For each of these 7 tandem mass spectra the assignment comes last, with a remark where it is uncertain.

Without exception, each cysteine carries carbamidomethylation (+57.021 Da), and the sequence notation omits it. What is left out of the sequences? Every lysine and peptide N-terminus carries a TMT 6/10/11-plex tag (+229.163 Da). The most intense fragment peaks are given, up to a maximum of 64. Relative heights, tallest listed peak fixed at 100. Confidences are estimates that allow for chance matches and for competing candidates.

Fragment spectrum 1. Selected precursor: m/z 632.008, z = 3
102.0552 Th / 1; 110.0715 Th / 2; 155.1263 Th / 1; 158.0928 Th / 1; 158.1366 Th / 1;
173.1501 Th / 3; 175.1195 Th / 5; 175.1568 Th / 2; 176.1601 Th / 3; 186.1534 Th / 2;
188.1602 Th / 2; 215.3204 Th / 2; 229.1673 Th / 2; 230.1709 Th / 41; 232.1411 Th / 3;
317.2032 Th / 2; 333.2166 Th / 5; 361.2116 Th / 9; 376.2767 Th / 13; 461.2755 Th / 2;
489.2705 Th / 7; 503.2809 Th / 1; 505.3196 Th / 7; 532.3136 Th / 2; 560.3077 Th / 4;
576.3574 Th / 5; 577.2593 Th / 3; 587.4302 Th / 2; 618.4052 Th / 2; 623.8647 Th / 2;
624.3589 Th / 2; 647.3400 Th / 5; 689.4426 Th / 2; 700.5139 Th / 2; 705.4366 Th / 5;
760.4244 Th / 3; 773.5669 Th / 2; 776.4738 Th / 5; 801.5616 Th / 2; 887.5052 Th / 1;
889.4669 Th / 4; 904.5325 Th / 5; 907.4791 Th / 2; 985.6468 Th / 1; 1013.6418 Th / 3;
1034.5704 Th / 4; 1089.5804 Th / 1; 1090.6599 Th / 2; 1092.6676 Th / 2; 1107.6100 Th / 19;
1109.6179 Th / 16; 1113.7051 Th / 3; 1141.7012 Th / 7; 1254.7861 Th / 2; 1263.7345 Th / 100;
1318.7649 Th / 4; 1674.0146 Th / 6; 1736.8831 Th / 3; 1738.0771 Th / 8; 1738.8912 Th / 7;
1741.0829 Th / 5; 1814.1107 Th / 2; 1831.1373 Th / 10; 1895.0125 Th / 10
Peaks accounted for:
102.0552  E immonium
158.0928  y1-17
175.1195  y1
230.1709  tag ion
232.1411  y2
317.2032  b1
503.2809  b2
577.2593  y5
Likeliest peptide: SWITKQDESEGR
ID confidence: fairly confident
Mods: only the fixed ones
Formula: C76[13C]8H134N20[15N]2O27
Theoretical neutral mass: 1892.9998 Da
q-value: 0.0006
Stretches of unproven order: I3-D7, E8-E10

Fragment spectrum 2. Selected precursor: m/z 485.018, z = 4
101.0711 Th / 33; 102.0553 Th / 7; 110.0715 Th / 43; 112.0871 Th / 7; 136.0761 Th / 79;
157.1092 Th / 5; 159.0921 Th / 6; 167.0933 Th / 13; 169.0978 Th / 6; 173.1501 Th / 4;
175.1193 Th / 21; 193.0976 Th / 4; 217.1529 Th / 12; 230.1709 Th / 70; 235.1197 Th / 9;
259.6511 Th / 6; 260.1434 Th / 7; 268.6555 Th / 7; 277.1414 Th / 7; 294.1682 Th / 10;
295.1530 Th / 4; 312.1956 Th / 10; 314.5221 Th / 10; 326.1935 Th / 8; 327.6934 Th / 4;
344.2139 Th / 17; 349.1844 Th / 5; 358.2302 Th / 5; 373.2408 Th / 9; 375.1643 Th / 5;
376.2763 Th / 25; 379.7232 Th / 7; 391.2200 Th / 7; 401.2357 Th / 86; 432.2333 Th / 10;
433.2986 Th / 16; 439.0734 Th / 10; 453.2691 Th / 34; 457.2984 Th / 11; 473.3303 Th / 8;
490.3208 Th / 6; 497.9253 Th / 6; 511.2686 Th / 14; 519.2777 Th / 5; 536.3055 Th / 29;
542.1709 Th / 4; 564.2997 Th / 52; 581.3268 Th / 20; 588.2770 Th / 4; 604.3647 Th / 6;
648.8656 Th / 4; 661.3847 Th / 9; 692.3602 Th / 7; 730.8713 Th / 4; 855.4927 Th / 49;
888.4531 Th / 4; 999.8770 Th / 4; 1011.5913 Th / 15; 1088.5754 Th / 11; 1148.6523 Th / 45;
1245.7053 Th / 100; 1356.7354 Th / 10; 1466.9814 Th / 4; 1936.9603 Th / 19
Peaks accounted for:
101.0711  Q immonium
110.0715  H immonium
112.0871  R-17 immonium
136.0761  Y immonium
217.1529  y2^2
230.1709  tag ion
235.1197  int PH
294.1682  int HR
344.2139  b1
373.2408  a2
376.2763  y1
379.7232  y7^2
391.2200  int PHR
401.2357  b2
433.2986  y2
490.3208  y3
519.2777  int QPHR
536.3055  a3
564.2997  b3
604.3647  y5
661.3847  y6
692.3602  b4
855.4927  y8
1011.5913  y9
1148.6523  y10
1245.7053  y11
1356.7354  y12-17
Likeliest peptide: NGYQPHRPPGGGGGK
ID confidence: confident
Mods: only the fixed ones
Formula: C79[13C]8H135N25[15N]2O23
Theoretical neutral mass: 1936.0433 Da
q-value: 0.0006
Stretches of unproven order: none

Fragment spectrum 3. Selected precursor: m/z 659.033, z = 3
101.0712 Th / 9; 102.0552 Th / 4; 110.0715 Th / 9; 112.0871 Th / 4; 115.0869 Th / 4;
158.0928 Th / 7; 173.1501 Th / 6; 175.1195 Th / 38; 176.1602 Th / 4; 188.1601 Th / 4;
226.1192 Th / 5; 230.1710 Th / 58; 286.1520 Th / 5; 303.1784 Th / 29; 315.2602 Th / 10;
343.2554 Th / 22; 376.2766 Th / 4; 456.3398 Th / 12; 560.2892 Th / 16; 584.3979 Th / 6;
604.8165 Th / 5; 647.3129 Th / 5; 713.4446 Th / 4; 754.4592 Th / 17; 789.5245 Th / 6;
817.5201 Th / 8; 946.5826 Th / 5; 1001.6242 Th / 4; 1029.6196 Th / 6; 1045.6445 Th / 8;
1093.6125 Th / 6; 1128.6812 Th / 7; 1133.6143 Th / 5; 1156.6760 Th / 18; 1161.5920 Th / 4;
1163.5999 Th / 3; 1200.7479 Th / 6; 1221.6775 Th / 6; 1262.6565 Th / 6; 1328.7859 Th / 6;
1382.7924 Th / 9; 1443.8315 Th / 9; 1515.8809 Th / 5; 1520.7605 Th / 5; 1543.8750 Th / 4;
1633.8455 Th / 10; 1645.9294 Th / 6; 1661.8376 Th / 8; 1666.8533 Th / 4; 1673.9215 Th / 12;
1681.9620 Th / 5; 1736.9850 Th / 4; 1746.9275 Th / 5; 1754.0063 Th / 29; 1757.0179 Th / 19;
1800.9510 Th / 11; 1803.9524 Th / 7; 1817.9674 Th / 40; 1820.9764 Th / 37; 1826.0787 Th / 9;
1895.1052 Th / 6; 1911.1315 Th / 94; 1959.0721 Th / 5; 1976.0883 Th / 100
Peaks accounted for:
101.0712  Q immonium
102.0552  E immonium
112.0871  R-17 immonium
158.0928  y1-17
175.1195  y1
230.1710  tag ion
286.1520  y2-17
303.1784  y2
315.2602  a1
343.2554  b1
456.3398  b2
584.3979  b3
647.3129  y5
713.4446  b4
1133.6143  y7
1262.6565  y8
1328.7859  b7
1515.8809  a9
1543.8750  b9
Likeliest peptide: LIQEEKENTEQR
ID confidence: confident
Mods: only the fixed ones
Formula: C78[13C]8H145N21[15N]2O29
Theoretical neutral mass: 1974.0788 Da
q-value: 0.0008
Stretches of unproven order: K6-E7, N8-T9

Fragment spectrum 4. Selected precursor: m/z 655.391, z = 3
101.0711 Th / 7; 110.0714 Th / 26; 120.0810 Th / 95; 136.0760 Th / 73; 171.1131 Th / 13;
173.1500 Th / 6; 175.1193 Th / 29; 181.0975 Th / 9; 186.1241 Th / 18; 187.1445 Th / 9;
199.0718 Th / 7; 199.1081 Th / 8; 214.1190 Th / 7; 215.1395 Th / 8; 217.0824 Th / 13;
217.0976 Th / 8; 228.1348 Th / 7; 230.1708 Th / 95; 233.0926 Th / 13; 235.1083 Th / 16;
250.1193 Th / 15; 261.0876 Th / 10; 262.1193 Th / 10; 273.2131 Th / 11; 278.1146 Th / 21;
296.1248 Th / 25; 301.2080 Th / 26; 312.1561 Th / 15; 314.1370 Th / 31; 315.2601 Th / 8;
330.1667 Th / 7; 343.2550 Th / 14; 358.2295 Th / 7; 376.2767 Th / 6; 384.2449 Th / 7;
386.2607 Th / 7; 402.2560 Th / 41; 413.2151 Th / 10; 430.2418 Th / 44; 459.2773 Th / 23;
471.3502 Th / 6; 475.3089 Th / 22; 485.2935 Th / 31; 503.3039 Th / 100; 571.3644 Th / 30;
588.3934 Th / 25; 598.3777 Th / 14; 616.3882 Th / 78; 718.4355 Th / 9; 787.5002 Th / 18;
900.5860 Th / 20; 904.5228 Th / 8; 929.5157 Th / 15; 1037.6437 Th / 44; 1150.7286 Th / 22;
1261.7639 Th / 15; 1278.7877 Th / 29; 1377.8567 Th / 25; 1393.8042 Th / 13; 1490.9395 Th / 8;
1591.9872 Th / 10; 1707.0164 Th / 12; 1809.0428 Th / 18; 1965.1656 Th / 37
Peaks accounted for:
120.0810  F immonium
175.1193  y1
230.1708  tag ion
315.2601  a1
343.2550  b1
571.3644  b3
718.4355  b4
1393.8042  y10
Likeliest peptide: LIDFLESGKTNLR
ID confidence: fairly confident
Mods: only the fixed ones
Formula: C83[13C]8H152N20[15N]2O25
Theoretical neutral mass: 1963.1508 Da
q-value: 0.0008
Stretches of unproven order: I2-D3, L5-L12

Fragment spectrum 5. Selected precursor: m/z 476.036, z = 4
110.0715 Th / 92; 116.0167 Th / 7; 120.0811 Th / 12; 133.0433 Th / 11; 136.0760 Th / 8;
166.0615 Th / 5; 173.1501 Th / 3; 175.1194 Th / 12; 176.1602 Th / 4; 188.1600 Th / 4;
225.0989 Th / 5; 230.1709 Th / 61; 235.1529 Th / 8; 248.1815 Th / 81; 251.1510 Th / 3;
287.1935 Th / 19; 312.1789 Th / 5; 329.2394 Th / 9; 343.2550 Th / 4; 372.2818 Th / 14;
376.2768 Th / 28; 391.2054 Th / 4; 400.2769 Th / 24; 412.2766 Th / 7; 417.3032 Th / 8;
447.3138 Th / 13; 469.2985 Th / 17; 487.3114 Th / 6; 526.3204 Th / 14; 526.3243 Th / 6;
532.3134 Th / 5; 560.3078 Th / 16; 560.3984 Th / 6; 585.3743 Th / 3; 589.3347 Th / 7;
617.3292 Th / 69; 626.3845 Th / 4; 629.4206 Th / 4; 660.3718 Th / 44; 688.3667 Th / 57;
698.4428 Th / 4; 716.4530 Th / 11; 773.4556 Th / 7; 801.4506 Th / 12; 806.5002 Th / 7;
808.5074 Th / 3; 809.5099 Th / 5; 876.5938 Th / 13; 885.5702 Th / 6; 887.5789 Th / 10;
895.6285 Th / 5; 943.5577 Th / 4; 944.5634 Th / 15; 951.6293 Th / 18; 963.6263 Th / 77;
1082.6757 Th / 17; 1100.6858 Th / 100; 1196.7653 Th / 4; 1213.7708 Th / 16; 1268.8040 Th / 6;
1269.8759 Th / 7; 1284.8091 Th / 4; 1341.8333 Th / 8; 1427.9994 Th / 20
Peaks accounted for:
175.1194  y1
230.1709  tag ion
251.1510  b2^2
617.3292  y5
801.4506  y7
1082.6757  b5-18
1100.6858  b5
1284.8091  b7
Likeliest peptide: DRELKALEEALR
ID confidence: tentative
Alternatives: ISQRWRESKPR [doubtful]
More than one sequence is compatible with the scan.

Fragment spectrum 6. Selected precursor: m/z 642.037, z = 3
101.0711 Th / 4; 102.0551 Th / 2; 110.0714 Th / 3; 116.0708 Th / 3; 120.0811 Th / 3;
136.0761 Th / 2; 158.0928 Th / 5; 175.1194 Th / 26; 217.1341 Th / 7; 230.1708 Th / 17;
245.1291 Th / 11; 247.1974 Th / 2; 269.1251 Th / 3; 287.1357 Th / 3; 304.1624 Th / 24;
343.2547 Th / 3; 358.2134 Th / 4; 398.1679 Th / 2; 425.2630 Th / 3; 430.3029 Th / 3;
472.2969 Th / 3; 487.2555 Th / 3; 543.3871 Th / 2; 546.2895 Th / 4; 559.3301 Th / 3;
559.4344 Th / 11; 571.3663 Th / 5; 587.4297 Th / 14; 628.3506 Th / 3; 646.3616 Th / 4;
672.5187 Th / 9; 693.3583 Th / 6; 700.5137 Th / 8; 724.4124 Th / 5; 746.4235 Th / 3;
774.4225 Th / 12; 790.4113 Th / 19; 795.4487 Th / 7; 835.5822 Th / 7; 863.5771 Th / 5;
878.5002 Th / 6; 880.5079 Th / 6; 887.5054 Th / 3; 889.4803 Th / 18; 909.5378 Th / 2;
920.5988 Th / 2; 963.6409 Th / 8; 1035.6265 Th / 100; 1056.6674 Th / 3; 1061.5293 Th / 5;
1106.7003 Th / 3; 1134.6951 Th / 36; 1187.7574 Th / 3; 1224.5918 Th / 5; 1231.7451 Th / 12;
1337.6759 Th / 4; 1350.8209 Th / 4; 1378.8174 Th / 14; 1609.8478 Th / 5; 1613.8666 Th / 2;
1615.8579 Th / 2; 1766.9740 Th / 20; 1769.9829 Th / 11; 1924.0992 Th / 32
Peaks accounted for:
102.0551  E immonium
120.0811  F immonium
136.0761  Y immonium
158.0928  y1-17
175.1194  y1
217.1341  int PF-28
230.1708  tag ion
245.1291  int PF
287.1357  y2-17
304.1624  y2
358.2134  int PFI
487.2555  int PFIE
546.2895  y4
559.4344  a1
587.4297  b1
672.5187  a2
693.3583  y5
700.5137  b2
790.4113  y6
835.5822  a3
863.5771  b3
889.4803  y7
920.5988  b4
1035.6265  b5
1061.5293  y9
1106.7003  a6
1134.6951  b6
1224.5918  y10
1231.7451  b7
1337.6759  y11
1350.8209  a8
1378.8174  b8
1924.0992  precursor
Likeliest peptide: KLYGDVPFIEER
ID confidence: confident
Mods: only the fixed ones
Formula: C84[13C]8H144N18[15N]2O24
Theoretical neutral mass: 1923.0871 Da
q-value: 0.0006
Stretches of unproven order: I9-E10

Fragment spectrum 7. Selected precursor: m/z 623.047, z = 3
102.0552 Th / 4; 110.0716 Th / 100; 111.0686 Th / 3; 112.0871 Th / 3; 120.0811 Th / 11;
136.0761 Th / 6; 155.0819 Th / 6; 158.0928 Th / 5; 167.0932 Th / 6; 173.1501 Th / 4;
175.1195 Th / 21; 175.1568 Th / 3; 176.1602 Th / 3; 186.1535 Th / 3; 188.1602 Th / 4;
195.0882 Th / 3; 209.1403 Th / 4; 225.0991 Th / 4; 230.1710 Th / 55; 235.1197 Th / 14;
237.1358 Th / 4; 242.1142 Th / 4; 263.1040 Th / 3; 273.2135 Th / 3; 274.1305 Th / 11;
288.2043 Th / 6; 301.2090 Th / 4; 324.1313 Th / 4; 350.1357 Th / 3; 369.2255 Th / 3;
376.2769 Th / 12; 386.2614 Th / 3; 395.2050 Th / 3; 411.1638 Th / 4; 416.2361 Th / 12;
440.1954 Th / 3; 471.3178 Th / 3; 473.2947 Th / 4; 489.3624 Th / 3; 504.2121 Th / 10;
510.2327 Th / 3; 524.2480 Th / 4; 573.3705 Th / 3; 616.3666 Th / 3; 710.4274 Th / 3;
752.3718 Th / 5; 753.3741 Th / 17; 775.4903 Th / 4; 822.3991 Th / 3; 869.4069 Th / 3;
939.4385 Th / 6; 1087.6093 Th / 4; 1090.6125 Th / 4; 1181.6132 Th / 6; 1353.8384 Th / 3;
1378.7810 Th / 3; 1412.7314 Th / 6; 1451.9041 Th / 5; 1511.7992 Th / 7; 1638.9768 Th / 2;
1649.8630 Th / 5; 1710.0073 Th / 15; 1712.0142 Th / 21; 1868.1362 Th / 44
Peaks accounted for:
136.0761  Y immonium
230.1710  tag ion
273.2135  a1
301.2090  b1
376.2769  y1
416.2361  b2
489.3624  y2
775.4903  y5
1378.7810  b9
1451.9041  y9
Likeliest peptide: ADVGYKGTQLK
ID confidence: fairly confident
Mods: only the fixed ones
Formula: C76[13C]12H146N17[15N]3O23
Theoretical neutral mass: 1866.1183 Da
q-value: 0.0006
Stretches of unproven order: V3-K6, G7-Q9

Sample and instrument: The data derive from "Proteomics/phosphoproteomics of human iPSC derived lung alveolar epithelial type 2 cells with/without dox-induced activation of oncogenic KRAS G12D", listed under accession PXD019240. In terms of species, the sample is from Homo sapiens. The enzyme used for digestion was trypsin. Measured on Q Exactive HF-X. Fragments with a clear isotope pattern were recalculated as singly charged ions.